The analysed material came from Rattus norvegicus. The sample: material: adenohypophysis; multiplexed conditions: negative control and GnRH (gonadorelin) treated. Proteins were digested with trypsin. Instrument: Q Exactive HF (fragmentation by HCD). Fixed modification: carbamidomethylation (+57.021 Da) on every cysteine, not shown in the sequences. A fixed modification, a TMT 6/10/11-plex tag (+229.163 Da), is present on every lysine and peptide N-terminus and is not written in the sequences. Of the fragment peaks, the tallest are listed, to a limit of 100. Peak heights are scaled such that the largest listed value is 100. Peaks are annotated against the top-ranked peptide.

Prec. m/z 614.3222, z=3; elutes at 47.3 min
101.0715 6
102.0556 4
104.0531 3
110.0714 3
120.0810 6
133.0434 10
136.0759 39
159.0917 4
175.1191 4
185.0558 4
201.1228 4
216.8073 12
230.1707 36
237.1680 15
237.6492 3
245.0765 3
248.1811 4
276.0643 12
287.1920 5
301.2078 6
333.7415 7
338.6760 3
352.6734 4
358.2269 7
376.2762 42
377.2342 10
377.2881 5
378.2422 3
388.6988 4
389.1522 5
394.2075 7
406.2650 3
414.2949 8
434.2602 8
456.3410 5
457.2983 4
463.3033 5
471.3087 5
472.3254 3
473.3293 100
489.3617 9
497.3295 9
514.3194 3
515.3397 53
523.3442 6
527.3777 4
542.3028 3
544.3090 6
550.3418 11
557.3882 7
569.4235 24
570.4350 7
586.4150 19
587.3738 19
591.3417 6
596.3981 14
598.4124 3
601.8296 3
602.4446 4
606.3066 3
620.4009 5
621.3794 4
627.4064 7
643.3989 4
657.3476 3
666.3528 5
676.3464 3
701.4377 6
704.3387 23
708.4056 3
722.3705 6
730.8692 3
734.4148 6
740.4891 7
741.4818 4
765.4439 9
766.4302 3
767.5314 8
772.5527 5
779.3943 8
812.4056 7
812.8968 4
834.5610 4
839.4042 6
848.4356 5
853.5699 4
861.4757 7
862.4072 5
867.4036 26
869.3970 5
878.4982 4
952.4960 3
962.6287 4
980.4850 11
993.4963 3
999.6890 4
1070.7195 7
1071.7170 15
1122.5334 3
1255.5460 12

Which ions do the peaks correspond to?
376.28: y1 +K, 473.33: y2 +P, 237.17: y2++, 586.42: y3 +L, 701.44: y4 +D, 861.48: y5 +C, 358.23: b1 +Q, 544.31: b2 +W, 704.34: b3 +C, 867.40: b4 +Y, 980.49: b5 +L, 1255.55: b7 +CD, 676.35: a3, 839.40: a4, 952.50: a5, 389.15: LCD internal, 101.07: immonium Q, 133.04: immonium C(cam), 136.08: immonium Y, 159.09: immonium W, 230.17: intact tag

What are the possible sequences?
QWCYLCDLPK
Assignment confidence: 0.99

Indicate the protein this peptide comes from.
Interferon regulatory factor 2 binding protein 1 (Irf2bp1, D4AAZ8), residues 10 to 19.

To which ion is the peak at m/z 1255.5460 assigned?
The ion at m/z 1255.5460 is b7, corresponding to the first 7 residues (QWCYLCD), charge 1+.